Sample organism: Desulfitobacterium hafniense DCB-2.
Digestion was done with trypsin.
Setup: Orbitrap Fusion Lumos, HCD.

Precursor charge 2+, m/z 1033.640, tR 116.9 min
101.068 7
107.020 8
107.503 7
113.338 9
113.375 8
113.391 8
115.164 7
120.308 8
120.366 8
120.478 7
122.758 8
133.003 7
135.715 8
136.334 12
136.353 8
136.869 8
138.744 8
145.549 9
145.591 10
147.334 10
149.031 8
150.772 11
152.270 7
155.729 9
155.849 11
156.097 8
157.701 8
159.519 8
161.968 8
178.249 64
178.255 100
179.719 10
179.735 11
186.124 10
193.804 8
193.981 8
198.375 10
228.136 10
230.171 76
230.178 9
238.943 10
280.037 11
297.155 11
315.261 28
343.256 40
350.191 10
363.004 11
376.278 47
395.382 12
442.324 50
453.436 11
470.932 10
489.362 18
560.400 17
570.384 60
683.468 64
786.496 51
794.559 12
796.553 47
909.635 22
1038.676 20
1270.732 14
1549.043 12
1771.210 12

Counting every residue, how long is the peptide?
Number of residues: 14.

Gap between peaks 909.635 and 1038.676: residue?
Subtraction gives 129.041, which matches the residue mass of glutamate (E) (129.043).

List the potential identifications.
[TMT6plex]-LVQLIIEQNPEALK[TMT6plex] - very strong

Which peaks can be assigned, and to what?
376.278  y1
489.362  y2
560.400  y3
786.496  y5
1270.732  y9
343.256  b1
442.324  b2
570.384  b3
683.468  b4
796.553  b5
909.635  b6
1038.676  b7
315.261  a1
228.136  int(VQ)
230.171  whole tag